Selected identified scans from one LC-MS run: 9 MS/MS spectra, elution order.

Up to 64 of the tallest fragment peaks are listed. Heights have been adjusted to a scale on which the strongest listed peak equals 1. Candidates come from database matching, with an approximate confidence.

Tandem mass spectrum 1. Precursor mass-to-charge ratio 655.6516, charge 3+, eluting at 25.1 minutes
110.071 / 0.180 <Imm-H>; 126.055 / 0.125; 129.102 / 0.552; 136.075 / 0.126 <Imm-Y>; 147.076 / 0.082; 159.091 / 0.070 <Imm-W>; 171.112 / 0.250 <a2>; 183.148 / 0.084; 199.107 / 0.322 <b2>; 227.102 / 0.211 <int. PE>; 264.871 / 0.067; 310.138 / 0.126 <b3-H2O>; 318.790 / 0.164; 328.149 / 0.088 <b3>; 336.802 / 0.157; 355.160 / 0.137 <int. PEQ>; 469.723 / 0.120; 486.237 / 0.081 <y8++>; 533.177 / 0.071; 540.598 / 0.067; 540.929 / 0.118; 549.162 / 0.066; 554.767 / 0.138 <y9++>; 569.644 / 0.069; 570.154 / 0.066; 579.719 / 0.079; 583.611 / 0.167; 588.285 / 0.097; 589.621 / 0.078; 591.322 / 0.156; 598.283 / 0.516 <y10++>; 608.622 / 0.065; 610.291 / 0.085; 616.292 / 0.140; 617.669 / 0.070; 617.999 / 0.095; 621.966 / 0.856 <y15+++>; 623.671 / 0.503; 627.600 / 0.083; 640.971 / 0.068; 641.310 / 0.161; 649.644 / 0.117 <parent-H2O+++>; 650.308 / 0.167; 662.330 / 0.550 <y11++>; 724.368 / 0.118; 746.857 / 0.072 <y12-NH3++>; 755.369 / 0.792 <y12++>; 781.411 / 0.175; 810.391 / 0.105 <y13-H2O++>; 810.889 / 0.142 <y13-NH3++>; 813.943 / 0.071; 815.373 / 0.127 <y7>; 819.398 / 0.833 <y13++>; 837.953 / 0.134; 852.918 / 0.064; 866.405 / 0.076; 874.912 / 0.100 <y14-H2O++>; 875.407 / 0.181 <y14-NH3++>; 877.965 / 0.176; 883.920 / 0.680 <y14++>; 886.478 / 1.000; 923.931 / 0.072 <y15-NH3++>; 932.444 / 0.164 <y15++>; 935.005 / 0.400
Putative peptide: TPEQWKSHRSYSCRVT - 99%
Mass error: +0.4 ppm | Share of listed intensity explained: 54% | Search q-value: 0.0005 | Precursor neutral mass: 1963.933 Da

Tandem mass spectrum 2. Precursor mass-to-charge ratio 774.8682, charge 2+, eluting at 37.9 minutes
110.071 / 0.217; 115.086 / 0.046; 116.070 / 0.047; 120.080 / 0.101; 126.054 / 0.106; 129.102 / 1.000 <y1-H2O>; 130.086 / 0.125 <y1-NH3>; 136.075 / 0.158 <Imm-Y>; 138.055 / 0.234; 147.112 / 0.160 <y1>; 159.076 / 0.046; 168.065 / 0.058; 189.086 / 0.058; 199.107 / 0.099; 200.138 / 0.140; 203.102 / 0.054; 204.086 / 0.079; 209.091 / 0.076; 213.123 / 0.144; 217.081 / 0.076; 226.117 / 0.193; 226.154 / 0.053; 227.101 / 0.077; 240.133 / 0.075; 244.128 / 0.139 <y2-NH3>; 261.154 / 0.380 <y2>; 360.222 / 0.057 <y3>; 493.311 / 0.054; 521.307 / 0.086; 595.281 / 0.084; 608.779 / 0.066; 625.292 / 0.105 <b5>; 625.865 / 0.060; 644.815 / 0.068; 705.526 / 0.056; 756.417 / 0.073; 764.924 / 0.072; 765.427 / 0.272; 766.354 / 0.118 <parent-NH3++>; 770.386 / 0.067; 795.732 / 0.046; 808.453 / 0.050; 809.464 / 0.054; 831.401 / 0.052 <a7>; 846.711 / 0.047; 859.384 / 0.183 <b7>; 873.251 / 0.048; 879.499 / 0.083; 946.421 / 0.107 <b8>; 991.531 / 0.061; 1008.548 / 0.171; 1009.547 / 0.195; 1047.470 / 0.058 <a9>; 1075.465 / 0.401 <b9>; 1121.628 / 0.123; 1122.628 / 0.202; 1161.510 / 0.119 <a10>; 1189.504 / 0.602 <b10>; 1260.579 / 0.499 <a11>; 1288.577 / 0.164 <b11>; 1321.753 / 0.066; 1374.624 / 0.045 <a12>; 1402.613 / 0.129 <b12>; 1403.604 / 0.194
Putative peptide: (pyro)-QEIDRYASENVNK - 99%
Mass error: +0.2 ppm | Share of listed intensity explained: 52% | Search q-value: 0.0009 | Precursor neutral mass: 1547.722 Da

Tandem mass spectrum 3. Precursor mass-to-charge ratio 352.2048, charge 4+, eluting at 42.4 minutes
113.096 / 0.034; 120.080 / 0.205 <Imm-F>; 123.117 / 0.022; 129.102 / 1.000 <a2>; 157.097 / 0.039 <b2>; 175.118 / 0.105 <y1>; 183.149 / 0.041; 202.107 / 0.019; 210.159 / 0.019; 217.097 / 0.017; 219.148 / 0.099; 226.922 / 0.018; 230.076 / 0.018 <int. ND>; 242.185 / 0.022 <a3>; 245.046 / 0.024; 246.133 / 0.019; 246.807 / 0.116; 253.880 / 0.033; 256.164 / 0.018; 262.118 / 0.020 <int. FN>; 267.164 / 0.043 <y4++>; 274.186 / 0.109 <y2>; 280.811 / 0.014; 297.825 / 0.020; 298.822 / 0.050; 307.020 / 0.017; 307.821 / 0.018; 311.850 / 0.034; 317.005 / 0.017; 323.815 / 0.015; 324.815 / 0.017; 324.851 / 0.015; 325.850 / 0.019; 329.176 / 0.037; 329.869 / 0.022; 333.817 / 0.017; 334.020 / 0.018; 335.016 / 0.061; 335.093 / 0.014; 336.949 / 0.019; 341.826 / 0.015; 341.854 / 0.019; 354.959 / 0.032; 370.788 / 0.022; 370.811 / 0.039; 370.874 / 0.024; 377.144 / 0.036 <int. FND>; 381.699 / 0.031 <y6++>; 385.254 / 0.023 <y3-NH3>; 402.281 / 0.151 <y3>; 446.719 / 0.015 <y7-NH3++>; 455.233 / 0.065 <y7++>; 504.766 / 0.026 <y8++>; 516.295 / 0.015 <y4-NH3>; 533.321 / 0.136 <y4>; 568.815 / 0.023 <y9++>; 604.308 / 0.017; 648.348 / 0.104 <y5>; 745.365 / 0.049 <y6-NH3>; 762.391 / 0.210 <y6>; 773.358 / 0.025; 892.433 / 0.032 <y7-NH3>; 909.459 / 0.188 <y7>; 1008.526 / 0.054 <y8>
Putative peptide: GVIKVFNDMKVR - 99%
Mass error: -0.7 ppm | Share of listed intensity explained: 71% | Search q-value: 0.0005 | Precursor neutral mass: 1404.790 Da

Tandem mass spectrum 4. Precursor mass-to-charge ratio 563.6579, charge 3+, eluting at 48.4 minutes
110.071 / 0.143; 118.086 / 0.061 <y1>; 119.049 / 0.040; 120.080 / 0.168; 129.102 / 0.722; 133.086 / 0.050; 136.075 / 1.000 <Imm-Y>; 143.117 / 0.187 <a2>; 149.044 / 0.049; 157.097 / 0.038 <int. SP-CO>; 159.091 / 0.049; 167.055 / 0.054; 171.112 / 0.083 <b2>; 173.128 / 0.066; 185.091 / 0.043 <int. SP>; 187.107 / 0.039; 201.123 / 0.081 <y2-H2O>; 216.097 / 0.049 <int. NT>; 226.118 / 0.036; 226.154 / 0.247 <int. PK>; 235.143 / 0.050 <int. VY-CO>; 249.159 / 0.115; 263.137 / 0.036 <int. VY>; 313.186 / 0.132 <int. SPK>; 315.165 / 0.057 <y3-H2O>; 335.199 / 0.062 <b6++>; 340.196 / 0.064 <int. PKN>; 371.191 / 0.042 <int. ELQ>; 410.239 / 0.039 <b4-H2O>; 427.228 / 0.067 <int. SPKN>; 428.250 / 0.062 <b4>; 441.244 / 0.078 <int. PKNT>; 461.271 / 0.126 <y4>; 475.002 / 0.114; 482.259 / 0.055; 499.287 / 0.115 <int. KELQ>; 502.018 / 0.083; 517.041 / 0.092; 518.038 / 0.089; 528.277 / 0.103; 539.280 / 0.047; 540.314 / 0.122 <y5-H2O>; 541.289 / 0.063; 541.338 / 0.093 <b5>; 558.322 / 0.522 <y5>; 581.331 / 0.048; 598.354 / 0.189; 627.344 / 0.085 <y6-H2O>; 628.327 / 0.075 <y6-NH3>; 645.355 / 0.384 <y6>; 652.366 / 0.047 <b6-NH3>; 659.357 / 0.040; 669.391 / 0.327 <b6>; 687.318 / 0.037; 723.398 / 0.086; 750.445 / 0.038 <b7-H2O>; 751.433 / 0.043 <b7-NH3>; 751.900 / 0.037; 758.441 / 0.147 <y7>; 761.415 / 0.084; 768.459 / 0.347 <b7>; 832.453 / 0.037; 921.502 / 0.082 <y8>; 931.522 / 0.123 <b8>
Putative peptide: AVKELQVYISPKNTV - 99%
Mass error: +0.6 ppm | Share of listed intensity explained: 65% | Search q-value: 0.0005 | Precursor neutral mass: 1687.952 Da

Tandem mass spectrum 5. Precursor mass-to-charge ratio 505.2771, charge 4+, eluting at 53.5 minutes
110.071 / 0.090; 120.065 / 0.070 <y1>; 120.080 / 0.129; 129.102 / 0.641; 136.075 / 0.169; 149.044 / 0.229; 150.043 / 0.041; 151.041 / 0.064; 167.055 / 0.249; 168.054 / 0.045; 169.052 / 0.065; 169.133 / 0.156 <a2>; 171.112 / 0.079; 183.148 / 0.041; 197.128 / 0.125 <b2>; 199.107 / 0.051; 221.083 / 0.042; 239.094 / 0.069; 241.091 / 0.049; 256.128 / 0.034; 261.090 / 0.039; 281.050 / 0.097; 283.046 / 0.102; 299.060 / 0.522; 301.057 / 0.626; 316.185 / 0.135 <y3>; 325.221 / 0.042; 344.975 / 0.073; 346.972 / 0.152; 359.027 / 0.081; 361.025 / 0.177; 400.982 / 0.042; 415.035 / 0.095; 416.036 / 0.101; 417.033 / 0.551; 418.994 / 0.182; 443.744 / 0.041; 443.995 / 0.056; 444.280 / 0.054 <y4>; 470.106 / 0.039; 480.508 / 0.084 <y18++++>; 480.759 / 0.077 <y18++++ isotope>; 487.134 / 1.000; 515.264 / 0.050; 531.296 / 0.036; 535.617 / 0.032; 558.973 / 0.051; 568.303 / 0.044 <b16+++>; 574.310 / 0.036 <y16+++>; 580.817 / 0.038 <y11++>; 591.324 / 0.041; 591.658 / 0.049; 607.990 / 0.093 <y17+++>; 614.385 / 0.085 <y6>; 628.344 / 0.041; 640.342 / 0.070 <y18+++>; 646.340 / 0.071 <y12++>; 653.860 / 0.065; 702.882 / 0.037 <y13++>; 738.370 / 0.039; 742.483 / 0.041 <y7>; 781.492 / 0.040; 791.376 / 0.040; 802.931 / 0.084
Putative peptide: VPTGMKIMEMSAKGIKPVT - 90%
Mass error: +0.9 ppm | Share of listed intensity explained: 15% | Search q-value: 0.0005 | Precursor neutral mass: 2017.079 Da

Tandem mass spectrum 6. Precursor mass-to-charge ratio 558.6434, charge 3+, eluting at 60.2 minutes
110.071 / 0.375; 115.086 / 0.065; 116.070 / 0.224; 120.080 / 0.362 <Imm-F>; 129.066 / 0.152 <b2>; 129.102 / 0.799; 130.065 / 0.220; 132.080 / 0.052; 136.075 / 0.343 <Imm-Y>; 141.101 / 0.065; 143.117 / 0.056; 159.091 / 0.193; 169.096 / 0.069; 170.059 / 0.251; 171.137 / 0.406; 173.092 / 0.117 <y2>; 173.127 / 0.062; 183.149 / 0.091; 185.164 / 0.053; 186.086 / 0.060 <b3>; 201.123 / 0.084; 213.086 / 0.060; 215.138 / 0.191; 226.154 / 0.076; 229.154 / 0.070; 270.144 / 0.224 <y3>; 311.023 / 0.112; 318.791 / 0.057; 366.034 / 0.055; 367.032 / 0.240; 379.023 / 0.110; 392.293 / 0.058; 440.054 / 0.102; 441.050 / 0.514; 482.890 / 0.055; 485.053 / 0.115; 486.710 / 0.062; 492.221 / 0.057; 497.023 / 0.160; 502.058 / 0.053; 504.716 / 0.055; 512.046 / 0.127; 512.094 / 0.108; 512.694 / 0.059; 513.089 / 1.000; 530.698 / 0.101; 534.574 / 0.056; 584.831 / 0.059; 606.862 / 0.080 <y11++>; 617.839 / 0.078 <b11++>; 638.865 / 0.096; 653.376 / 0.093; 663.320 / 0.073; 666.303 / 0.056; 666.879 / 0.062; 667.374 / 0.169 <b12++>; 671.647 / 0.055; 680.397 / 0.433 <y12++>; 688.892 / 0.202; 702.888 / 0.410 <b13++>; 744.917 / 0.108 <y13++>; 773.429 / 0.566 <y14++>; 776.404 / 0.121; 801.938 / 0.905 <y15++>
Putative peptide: AGGEFLLRYARVAPPG - 99%
Mass error: +2.1 ppm | Share of listed intensity explained: 35% | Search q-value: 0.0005 | Precursor neutral mass: 1672.908 Da

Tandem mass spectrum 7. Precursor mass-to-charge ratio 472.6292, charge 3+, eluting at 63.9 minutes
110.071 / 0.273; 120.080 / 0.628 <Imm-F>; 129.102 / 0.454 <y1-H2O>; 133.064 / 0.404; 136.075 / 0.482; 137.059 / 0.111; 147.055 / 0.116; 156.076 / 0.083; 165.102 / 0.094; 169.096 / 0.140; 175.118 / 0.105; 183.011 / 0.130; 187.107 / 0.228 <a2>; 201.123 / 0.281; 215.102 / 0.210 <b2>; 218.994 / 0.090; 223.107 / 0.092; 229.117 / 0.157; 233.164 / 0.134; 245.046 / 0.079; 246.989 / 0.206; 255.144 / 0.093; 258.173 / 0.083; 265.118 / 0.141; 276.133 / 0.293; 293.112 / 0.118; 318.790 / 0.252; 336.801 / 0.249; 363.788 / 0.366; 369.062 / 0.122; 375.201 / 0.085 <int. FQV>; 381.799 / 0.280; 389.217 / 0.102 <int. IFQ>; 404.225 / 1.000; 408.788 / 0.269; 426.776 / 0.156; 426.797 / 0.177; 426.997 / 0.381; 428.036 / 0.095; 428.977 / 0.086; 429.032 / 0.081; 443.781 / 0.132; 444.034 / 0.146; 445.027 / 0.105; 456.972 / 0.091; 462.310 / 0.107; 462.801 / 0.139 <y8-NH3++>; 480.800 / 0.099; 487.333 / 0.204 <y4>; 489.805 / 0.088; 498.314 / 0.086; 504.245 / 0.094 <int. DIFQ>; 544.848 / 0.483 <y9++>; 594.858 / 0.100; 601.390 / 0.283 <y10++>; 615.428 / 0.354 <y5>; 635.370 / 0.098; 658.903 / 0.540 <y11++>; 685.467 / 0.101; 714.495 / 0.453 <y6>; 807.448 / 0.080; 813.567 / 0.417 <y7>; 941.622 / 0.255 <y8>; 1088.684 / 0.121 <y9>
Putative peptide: VDIFQVVKALRK - 99%
Mass error: -0.2 ppm | Share of listed intensity explained: 37% | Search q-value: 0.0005 | Precursor neutral mass: 1414.866 Da

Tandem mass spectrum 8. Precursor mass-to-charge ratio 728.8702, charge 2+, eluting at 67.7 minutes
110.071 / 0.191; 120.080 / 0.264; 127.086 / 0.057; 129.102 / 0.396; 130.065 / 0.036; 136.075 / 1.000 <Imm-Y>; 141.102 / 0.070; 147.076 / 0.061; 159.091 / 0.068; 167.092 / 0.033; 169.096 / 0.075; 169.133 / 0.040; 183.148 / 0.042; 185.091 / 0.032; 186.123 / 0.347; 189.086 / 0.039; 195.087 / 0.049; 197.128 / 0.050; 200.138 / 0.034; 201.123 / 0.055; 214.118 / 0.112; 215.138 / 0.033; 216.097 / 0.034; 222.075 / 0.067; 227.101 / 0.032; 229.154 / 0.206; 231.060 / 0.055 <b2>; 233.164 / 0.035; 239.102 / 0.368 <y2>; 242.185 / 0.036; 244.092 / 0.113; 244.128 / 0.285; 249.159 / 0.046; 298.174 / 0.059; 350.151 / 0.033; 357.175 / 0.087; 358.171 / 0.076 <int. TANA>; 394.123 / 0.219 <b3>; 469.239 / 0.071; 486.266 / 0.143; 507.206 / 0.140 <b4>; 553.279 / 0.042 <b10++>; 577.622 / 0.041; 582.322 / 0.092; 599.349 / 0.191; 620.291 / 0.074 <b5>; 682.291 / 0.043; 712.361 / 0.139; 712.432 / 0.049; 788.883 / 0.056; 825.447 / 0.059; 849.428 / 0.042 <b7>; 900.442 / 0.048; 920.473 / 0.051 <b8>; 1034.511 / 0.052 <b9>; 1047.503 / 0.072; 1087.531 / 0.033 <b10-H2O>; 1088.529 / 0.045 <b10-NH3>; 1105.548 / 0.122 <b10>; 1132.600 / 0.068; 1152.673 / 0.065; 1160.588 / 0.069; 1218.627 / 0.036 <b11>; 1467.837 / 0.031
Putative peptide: DDYLLKTANAIYG - 99%
Mass error: +0.9 ppm | Share of listed intensity explained: 35% | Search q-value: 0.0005 | Precursor neutral mass: 1455.726 Da
Further peaks fit a co-eluting peptide: NVNEIFMAIAKKLPKNEPQ, charge 3, m/z 728.73; its peaks: 147.076 = y1, 214.118 = b2, 244.128 = y2, 712.361 = y6, 825.447 = y7, 1152.673 = y10, 1467.837 = y13

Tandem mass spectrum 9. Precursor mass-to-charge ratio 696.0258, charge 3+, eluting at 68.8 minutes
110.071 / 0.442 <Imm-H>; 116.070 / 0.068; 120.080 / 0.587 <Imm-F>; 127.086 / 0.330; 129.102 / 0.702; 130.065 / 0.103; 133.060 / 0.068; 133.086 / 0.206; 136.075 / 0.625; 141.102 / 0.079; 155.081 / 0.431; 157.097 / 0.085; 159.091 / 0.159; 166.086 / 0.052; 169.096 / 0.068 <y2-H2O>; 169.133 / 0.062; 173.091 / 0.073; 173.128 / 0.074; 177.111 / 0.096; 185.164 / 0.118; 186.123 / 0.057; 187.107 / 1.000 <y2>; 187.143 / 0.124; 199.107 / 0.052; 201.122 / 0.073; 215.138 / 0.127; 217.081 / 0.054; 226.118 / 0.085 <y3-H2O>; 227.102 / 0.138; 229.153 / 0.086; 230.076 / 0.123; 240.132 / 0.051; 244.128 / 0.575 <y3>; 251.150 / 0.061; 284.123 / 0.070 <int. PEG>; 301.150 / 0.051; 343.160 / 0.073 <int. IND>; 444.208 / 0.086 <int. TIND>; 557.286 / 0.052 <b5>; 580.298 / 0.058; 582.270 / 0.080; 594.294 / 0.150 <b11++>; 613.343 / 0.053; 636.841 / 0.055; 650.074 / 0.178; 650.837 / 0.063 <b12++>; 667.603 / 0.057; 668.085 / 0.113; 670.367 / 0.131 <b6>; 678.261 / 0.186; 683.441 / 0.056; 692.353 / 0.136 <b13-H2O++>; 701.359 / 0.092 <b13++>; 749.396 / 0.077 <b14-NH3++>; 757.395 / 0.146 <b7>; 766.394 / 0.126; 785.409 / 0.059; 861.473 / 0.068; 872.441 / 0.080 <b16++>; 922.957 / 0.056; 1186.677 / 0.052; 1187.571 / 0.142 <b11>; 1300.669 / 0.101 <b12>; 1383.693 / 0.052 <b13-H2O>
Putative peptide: SGKFHISPEGFLTINDVGPA - 90%
Mass error: +1.2 ppm | Share of listed intensity explained: 43% | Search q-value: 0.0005 | Precursor neutral mass: 2085.056 Da

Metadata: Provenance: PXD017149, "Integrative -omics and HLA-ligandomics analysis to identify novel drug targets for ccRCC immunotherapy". The biological material was derived from Homo sapiens. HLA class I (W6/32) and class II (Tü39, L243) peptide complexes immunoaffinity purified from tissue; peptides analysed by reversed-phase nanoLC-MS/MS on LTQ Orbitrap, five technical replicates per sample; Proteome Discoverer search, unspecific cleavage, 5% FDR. Experimental condition: material: tumor tissue; clinical group: clear cell renal cell carcinoma; extract: HLA class II peptides (Tü39 and L243 immunoprecipitation). No enzymatic digestion preceded the measurement of these peptides. The instrument in this experiment was LTQ Orbitrap; ions were fragmented by HCD.